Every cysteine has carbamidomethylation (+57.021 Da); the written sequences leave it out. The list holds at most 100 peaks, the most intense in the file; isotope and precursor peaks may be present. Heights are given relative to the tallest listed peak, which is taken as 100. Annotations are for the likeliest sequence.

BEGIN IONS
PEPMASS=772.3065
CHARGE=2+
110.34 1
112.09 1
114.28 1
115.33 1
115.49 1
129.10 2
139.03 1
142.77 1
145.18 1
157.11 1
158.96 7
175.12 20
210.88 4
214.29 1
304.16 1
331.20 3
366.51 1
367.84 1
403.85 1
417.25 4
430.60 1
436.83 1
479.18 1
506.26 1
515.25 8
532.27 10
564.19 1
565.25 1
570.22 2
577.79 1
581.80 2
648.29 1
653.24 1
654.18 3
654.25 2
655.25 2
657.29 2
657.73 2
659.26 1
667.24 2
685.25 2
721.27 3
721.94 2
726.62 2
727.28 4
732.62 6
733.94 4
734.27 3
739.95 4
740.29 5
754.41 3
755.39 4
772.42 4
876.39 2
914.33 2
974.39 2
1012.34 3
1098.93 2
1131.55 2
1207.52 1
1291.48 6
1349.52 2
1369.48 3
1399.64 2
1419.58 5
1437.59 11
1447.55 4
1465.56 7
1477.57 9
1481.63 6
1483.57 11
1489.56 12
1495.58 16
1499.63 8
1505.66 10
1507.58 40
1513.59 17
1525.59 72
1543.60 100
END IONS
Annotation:
m/z 175.12: y1 +R
m/z 304.16: y2 +E
m/z 417.25: y3 +I
m/z 532.27: y4 +D
m/z 685.25: y5 +D[+37.9469]
m/z 1012.34: b12
m/z 564.19: b13++ +D
m/z 1369.48: b15 +IE
m/z 157.11: y1-H2O
m/z 515.25: y4-NH3
m/z 667.24: y5-H2O
m/z 1543.60: precursor
m/z 112.09: imm(R-NH3)
First choice: GGSGGGGGESRDDIER, carrying a calcium ion in place of two protons (+37.947 Da) at an undetermined site
Confidence: 0.40

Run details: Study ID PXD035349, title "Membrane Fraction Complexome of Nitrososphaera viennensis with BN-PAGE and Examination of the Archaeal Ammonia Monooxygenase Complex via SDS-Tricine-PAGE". Sample species: Nitrososphaera viennensis EN76. Membrane fractions were isolated by ultracentrifugation, solubilised with DDM and separated by 3-12% BN-PAGE or 15% SDS-Tricine-PAGE. Gel bands were reduced, alkylated and digested with trypsin, chymotrypsin or GluC, then desalted on C18 StageTips. Analysis by nanoLC-MS/MS on a Q Exactive HF-X with HCD. The protease used was trypsin. Multiply charged fragments may be listed at their singly charged m/z, since the data were charge-deconvoluted.